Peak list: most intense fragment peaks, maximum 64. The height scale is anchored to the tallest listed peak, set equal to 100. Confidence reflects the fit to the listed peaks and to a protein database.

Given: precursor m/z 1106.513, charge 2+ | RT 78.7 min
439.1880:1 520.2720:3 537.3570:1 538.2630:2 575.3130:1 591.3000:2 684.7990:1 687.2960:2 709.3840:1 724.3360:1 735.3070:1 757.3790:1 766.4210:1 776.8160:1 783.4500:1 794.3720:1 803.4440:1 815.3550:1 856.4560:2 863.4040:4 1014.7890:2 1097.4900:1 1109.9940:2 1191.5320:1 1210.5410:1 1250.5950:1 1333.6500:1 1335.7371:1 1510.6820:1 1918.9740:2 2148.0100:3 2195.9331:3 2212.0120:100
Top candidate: ELGGESNFGDALLDAGESM(ox)KR - 60%
Labelled peaks: 687.2960 -> b7, 794.3720 -> y7, 1097.4900 -> p-H2O++, 2212.0120 -> p

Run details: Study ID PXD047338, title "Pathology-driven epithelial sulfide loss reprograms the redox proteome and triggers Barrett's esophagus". Sample from Homo sapiens. Protease for the digest: trypsin. Spectra from timsTOF Pro 2.